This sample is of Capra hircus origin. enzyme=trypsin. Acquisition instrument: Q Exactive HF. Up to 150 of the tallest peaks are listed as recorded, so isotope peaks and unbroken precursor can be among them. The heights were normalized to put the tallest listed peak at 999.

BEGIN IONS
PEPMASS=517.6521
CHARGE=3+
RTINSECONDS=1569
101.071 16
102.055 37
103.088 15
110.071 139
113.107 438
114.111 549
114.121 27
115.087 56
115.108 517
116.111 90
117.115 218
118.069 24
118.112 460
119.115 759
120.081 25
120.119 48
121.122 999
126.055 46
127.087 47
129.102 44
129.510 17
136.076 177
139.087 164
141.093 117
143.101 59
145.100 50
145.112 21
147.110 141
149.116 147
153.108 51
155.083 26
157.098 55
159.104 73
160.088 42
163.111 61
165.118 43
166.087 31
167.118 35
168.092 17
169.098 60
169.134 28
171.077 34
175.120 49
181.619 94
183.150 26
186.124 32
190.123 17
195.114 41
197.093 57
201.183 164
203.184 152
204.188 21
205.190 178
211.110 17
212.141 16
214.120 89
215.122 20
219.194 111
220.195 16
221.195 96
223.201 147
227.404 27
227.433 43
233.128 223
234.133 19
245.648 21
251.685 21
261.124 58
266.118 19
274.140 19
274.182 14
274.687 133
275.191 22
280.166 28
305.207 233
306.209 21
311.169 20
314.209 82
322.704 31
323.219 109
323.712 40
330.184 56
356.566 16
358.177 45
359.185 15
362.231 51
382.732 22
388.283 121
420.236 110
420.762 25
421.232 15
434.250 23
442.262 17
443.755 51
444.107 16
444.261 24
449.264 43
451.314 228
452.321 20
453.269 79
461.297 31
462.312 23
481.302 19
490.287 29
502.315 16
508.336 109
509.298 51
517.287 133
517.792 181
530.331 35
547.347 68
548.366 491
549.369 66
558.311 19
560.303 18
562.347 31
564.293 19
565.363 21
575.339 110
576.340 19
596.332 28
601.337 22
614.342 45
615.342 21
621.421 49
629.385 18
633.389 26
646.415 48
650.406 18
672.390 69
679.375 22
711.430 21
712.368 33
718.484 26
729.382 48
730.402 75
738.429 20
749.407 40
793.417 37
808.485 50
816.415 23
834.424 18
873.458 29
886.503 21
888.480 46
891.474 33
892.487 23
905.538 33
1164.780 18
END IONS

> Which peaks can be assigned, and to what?
451.31 -> y1 +K[iTRAQ8plex]; 548.37 -> y2 +P; 274.69 -> y2^2; 711.43 -> y3 +Y; 808.49 -> y4 +P; 905.54 -> y5 +P; 453.27 -> y5^2; 214.12 -> b2 +VN; 646.42 -> b3 +K[iTRAQ8plex]; 323.71 -> b3^2; 420.76 -> b5^2 +PP; 197.09 -> b2-NH3; 629.39 -> b3-NH3; 186.12 -> a2; 136.08 -> Y immonium; 113.11 -> tag reporter; 114.11 -> tag reporter; 114.12 -> tag reporter; 115.11 -> tag reporter; 116.11 -> tag reporter; 117.12 -> tag reporter; 118.11 -> tag reporter; 119.12 -> tag reporter; 120.12 -> tag reporter; 121.12 -> tag reporter; 215.12 -> b2 M+1; 275.19 -> y2^2 M+1; 452.32 -> y1 M+1; 549.37 -> y2 M+1

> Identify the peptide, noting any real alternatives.
VNK[iTRAQ8plex]PPYPK[iTRAQ8plex]
How sure: 99%